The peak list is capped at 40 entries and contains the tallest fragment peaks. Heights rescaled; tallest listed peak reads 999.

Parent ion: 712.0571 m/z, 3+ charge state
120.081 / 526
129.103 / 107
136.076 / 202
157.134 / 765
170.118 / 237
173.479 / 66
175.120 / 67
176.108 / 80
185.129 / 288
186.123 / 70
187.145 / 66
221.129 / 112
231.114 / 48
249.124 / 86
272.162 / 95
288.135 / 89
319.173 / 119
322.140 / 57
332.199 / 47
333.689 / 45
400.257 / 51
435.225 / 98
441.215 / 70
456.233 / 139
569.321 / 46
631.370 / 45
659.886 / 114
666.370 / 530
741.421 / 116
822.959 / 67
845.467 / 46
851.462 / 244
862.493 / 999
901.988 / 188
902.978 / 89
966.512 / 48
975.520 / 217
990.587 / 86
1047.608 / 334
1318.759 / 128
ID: AIFTGYYGK[hydroxyisobutyryl]GKPVPIHGSR - high
Precursor error: +5.8 ppm; Matched intensity: 87%; Backbone bonds with an ion: 14 of 18; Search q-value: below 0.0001; Protein: 2',3'-cyclic-nucleotide 3'-phosphodiesterase (Cnp, P16330); Location: 391-409; Organism: Mus musculus; Neutral mass: 2133.149 Da
Peak assignments: imm. F 120.081 | imm. Y 136.076 | a2+ 157.134 | y1+ 175.120 | b2+ 185.129 | int. GK 186.123 | int. FT-CO 221.129 | int. FT-H2O 231.114 | int. FT 249.124 | int. GK[hydroxyisobutyryl] 272.162 | y3+ 319.173 | int. TGY 322.140 | b3+ 332.199 | y6++ 333.689 | int. K[hydroxyisobutyryl]GK 400.257 | int. YGK[hydroxyisobutyryl] 435.225 | y4+ 456.233 | y5+ 569.321 | y11++ 631.370 | y12++ 659.886 | y6+ 666.370 | y13++ 741.421 | y8-NH3+ 845.467 | y15++ 851.462 | y8+ 862.493 | y16++ 901.988 | y17-H2O++ 966.512 | y17++ 975.520 | y9+ 990.587 | y10+ 1047.608 | y12+ 1318.759

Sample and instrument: Biological source: Mus musculus. Proteolytic enzyme: trypsin. How were the spectra acquired? On Q Exactive Plus, using HCD.